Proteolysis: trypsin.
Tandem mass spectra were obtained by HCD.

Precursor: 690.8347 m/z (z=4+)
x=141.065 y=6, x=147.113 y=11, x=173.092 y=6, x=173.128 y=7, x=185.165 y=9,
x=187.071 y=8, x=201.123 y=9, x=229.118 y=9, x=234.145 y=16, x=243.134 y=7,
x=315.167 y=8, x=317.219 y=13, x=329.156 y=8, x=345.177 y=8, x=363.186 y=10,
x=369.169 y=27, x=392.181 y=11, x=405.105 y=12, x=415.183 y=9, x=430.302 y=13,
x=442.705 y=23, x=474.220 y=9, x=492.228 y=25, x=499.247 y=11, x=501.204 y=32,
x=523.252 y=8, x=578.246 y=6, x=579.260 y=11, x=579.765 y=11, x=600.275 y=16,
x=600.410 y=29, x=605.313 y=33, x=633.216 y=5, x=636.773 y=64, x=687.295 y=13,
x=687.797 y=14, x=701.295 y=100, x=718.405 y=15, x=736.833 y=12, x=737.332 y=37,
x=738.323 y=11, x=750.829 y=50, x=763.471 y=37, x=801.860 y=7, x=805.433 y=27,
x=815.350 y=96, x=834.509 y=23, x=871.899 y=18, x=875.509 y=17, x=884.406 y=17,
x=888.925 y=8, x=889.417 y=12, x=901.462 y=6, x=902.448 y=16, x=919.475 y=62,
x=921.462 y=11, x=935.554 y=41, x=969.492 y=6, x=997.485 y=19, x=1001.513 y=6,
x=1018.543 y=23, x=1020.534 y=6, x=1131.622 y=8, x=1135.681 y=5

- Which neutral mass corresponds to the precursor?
  The neutral mass is 2759.310 Da, from (m/z − 1.00728) × 4.

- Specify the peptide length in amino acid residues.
  24 residues in total.

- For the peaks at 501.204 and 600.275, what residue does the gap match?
  The distance between the peaks is 99.071, which fits the residue mass of valine (V), 99.068.

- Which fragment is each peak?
  y1 +K 147.113 | y2 +S 234.145 | y3 +E 363.186 | y4 +E 492.228 | y5 +I 605.313 | y6 +L 718.405 | y7 +S 805.433 | y8 +N 919.475 | y9 +V 1018.543 | y10 +L 1131.622 | b3 +RGD 329.156 | b5 +GD 501.204 | b6 +V 600.275 | b7 +H 737.332 | b7(2+) 369.169 | b8 +F 884.406 | b8(2+) 442.705 | b9 +I 997.485 | b9(2+) 499.247 | b10(2+) +C[Carbamidomethyl] 579.260 | b11(2+) +D 636.773 | b12(2+) +E 701.295 | b13(2+) +V 750.829 | b14(2+) +E 815.350 | b15(2+) +L 871.899 | y3-18 345.177 | y3-18(2+) 173.092 | y4-18 474.220 | y8-18 901.462 | y8-17 902.448 | y9-17 1001.513 | a9 969.492 | int. SL-28 173.128 | int. SL 201.123 | int. EV 229.118 | int. EL 243.134 | int. NSL 315.167 | int. C[Carbamidomethyl]DE 405.105 | b10(2+) M+1 579.765

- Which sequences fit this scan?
  RGDGDVHFIC[Carbamidomethyl]DEVELVNSLIEESK
Conf.: 0.99
Alternatives: none in contention
Probably co-isolated: ADIDYGTAESLTAYGIIGLK, 3+, precursor 691.03. Ions: b2 187.071 | y3 317.219 | b4 415.183 | y4 430.302 | b5 578.246 | y6 600.410 | y7 763.471 | y8 834.509 | y9 935.554